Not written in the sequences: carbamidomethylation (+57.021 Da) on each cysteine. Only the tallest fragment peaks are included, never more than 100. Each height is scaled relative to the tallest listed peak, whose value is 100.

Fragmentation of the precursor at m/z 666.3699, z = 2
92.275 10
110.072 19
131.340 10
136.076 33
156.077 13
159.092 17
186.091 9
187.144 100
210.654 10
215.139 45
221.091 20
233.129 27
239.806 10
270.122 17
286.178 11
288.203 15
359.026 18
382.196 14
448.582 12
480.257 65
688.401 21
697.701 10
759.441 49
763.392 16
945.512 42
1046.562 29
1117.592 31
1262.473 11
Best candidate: TLATWATK(ac)ELR (very high)
Modifications: acetylation on K8; Precursor mass error: +0.6 ppm; Matched intensity: 52%; Backbone bonds with an ion: 6 of 10
Peak annotations: 159.092 -> immonium W, 187.144 -> a2+, 215.139 -> b2+, 286.178 -> b3+, 288.203 -> y2+, 688.401 -> y5+, 759.441 -> y6+, 945.512 -> y7+, 1046.562 -> y8+, 1117.592 -> y9+

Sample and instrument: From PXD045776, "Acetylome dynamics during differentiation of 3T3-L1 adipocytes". Material from Mus musculus was analysed. The study follows how protein lysine acetylation changes during differentiation of mouse 3T3-L1 preadipocytes into mature adipocytes. Cells were sampled at the start of differentiation (day 0), an intermediate stage (day 5) and a terminal stage (day 10) in triplicate, and acetylated peptides were enriched and quantified label-free. The sample: strain: 3T3-L1; material: differentiating adipocyte cells; extract: acetyl-lysine peptide immunoaffinity enrichment. For digestion, trypsin was used. Instrument = Q Exactive HF.